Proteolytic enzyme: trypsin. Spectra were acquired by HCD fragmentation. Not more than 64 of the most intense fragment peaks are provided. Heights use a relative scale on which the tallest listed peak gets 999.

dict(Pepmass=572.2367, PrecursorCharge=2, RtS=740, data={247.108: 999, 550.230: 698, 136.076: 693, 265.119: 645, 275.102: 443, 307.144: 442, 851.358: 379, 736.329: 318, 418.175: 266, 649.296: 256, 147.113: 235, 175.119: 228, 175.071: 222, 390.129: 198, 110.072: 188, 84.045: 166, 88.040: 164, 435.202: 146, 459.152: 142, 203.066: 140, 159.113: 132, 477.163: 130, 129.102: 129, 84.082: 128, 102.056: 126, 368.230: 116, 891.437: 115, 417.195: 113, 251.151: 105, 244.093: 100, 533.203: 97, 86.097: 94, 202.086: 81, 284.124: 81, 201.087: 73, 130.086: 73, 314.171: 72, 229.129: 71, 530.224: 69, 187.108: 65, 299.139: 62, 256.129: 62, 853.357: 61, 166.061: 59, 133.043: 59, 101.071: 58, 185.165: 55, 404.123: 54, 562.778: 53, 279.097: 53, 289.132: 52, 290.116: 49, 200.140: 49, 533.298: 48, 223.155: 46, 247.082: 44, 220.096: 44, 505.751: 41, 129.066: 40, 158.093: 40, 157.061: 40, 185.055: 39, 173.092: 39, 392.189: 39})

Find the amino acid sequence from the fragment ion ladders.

The uncharged mass of the precursor at m/z 572.2367 (2+) is 1142.459 Da.

y series, C-terminal residue first, counted from water plus a proton (19.018):
y1 147.113: +128.095 = K
y2 307.144: +160.031 = C(+57.02)
y3 435.202: +128.058 = Q
y4 550.230: +115.028 = D
y5 649.296: +99.066 = V
y6 736.329: +87.033 = S
y7 851.358: +115.029 = D
MH+ - last y ion: 292.11 = tentatively E + Y, order unknown

From these steps alone: (292.11 Da)DSVDQC[Carbamidomethyl]K.

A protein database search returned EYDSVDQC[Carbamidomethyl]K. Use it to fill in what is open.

292.11 Da is EY, whose residues add up to 292.106.
Whole peptide: calculated 1142.455 Da, measured 1142.459.

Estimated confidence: 99%
Fragment annotation: 84.045 = imm E-H2O | 84.082 = imm K-NH3 | 88.040 = imm D | 101.071 = imm Q | 102.056 = a1 | 129.102 = y1-H2O | 130.086 = y1-NH3 | 133.043 = imm C(cam) | 136.076 = imm Y | 147.113 = y1 | 159.113 = SV-CO internal | 175.071 = DS-CO internal | 185.055 = DS-H2O internal | 187.108 = SV internal | 203.066 = DS internal | 244.093 = DQ internal | 265.119 = a2 | 275.102 = b2-H2O | 279.097 = YD internal | 289.132 = y2-H2O | 290.116 = y2-NH3 | 307.144 = y2 | 390.129 = b3-H2O | 404.123 = DQC[Carbamidomethyl] internal | 417.195 = y3-H2O | 418.175 = y3-NH3 | 435.202 = y3 | 477.163 = b4-H2O | 533.203 = y4-NH3 | 550.230 = y4 | 649.296 = y5 | 736.329 = y6 | 851.358 = y7